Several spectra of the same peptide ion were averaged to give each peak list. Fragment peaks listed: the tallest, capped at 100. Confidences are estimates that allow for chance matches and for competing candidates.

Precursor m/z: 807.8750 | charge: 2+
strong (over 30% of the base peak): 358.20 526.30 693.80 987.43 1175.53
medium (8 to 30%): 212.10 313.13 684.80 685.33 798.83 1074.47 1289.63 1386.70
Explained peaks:
358.20 y3
526.30 y5
987.43 y9
1074.47 y10
1175.53 y11
1289.63 y12
1386.70 y13
693.80 y13++
684.80 y13-H2O++
212.10 b2-NH3
798.83 p-H2O++
Putative peptide: DIPNTSSMENPAPNK
Reliability: near certain, 99%
Other candidates: none found
Modifications: none | Chemical formula: C66H107N19O26S | Calculated monoisotopic mass: 1613.7355 Da | Share of listed intensity explained: 91% | Bond coverage: 7 of 14 | Stretches of unproven order: D1-I2, S7-N10, P11-A12, P13-K15

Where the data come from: Species: Rattus norvegicus. Precursors were fragmented using CID. Fragment masses are of low resolution, good to about 0.5 m/z.